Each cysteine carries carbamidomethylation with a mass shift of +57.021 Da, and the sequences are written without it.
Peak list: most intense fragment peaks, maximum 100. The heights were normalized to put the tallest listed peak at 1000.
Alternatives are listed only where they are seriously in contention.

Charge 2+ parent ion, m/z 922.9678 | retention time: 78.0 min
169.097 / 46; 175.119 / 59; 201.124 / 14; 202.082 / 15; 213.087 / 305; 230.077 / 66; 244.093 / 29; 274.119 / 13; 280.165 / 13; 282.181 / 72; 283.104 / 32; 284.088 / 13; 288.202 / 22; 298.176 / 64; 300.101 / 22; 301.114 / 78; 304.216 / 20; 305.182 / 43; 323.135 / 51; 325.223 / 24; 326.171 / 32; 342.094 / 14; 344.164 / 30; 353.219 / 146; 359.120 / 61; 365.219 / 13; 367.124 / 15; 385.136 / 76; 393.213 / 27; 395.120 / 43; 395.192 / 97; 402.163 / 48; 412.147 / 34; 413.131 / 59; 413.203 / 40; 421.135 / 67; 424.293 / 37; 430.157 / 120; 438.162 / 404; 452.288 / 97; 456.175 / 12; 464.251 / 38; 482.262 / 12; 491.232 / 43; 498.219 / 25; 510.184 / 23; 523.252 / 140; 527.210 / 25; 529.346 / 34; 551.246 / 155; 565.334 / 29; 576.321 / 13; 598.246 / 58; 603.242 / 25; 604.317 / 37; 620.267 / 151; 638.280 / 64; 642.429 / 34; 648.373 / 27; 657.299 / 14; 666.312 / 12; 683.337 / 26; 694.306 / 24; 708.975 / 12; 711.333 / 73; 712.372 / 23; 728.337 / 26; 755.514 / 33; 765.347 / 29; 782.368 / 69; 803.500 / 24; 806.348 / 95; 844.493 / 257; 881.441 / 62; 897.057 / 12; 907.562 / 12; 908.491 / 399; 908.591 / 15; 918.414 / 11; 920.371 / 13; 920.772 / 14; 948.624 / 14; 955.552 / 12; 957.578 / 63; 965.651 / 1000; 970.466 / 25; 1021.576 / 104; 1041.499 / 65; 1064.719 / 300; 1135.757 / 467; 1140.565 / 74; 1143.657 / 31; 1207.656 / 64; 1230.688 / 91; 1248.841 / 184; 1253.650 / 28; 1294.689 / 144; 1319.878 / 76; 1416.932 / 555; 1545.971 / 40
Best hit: [-17.0265]-QNPDISWIPVM[+15.9949]FLSAK [secure]
Calculated mass: 1843.9179 Da | Precursor mass error: +1.7 ppm | Bond coverage: 9 of 15 | Protein: NarL subfamily (slr1909, P73104)
Fragment matches: 201.124 y(2)-NH3, 305.182 y(3), 323.135 b(3), 326.171 internal-PDI, 344.164 internal-PVM[+15.9949], 413.203 internal-PDIS, 421.135 b(4)-NH3, 438.162 b(4), 491.232 internal-PVM[+15.9949]F, 523.252 a(5), 551.246 b(5), 565.334 y(5), 604.317 internal-PVM[+15.9949]FL, 620.267 b(6)-H2O, 638.280 b(6), 648.373 y(6)-CH4SO, 712.372 y(6), 806.348 b(7)-H2O, 844.493 y(8)-CH4SO, 908.491 y(8), 957.578 y(9)-CH4SO, 1021.576 y(9), 1143.657 y(10)-CH4SO, 1207.656 y(10), 1230.688 y(11)-CH4SO, 1294.689 y(11)

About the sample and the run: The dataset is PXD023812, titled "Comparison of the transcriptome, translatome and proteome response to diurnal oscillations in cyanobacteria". Species sampled: Synechocystis sp. PCC 6803 substr. GT-I. The sample: strain: PCC 6803 substrain GT-I; material: cells; medium: BG-11; setting: turbidostat photobioreactor, artificial day-night light regime, 7% CO2. Proteins were proteolysed with trypsin. The instrument in this experiment was Q Exactive HF; ions were fragmented by HCD.